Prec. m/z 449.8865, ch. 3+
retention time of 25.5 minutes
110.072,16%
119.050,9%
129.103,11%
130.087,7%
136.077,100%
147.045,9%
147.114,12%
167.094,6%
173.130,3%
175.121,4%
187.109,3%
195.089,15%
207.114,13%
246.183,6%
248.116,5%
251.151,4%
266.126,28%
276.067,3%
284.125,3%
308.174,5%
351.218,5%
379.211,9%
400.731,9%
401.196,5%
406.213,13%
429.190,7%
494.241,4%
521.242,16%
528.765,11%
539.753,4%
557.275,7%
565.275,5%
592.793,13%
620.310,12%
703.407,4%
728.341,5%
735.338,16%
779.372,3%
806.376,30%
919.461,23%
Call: YAGHLADVDC[Carbamidomethyl]VK [99%]
Elemental formula: C58H90N16O19S; Monoisotopic mass: 1346.6289 Da; Error: +6.5 ppm; Explained intensity: 85%; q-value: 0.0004; Neutral mass: 1346.638 Da; Termini: one end was not made by the enzyme; Order not fixed by the main ion series: none
Peak assignments: 110.072 (H immonium); 129.103 (y1-18); 130.087 (y1-17); 136.077 (Y immonium); 147.114 (y1); 167.094 (GH-28 internal); 195.089 (GH internal); 207.114 (a2); 246.183 (y2); 251.151 (HL internal); 266.126 (AGH internal); 276.067 (DC[Carbamidomethyl] internal); 308.174 (GHL internal); 379.211 (AGHL internal); 401.196 (a4); 406.213 (y3); 429.190 (b4); 521.242 (y4); 528.765 (y9^2); 557.275 (y10^2); 592.793 (y11^2); 620.310 (y5); 728.341 (b7); 735.338 (y6); 806.376 (y7); 919.461 (y8)

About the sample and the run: Sample details: run type: standard; material: synthetic tryptic peptide pool. MS/MS on Orbitrap Fusion ETD, fragmentation by HCD. Origin: chemical peptide synthesis.